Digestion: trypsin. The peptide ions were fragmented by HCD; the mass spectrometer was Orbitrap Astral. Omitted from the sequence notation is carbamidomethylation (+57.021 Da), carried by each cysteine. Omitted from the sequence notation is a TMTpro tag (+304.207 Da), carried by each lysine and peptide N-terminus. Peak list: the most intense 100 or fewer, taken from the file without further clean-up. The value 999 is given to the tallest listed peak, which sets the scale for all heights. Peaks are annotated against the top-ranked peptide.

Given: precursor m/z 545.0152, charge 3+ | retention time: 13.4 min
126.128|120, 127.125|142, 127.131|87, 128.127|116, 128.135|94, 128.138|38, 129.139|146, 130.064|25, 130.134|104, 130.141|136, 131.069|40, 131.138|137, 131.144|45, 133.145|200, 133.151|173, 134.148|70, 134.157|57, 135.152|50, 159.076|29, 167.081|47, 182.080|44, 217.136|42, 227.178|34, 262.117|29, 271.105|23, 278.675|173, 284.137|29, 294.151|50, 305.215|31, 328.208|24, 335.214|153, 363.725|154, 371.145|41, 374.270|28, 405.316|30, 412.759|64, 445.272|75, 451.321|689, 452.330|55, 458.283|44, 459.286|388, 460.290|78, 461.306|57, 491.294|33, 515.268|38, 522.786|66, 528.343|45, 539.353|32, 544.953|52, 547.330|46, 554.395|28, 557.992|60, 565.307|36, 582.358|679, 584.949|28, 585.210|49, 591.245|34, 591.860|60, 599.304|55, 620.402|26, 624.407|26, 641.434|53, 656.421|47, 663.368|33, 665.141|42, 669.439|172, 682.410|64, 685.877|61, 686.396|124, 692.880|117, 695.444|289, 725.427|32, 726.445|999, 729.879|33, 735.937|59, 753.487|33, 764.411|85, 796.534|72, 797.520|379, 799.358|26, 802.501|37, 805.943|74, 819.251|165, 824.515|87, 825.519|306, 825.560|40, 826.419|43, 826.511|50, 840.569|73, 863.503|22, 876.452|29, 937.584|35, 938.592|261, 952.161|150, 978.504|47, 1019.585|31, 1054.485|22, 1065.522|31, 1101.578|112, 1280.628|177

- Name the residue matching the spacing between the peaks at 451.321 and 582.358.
  A residue mass of 131.040, that of methionine (M), matches the observed gap of 131.037.

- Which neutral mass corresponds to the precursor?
  Taking the proton mass 1.00728 off the m/z and then multiplying by 3 gives 1632.024 Da.

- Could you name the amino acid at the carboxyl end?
  Lysine (K)

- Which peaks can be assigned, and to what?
  451.32 = y1 +K; 582.36 = y2 +M; 695.44 = y3 +L; 539.35 = y7 2+; 459.29 = b2 +PG; 726.45 = b5 +PIG; 825.52 = b6 +V; 938.59 = b7 +L; 374.27 = a1; 528.34 = a3; 797.52 = a6; 305.22 = intact tag; 126.13 = reporter; 127.13 = reporter; 127.13 = reporter; 128.13 = reporter; 128.14 = reporter; 128.14 = reporter; 129.14 = reporter; 130.13 = reporter; 130.14 = reporter; 131.14 = reporter; 131.14 = reporter; 133.15 = reporter; 133.15 = reporter; 134.15 = reporter; 134.16 = reporter; 135.15 = reporter; 460.29 = b2 M+1

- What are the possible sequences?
  #1 PGPIGVLLMK 0.99

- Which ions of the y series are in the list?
  y1, y2, y3 and y7.

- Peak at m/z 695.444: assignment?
  The ion y3 gives the peak at m/z 695.444; it corresponds to the last 3 residues (LMK), charge 1+.

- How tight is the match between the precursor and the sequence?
  Against the calculated m/z of 545.0171, the error is -3.4 ppm.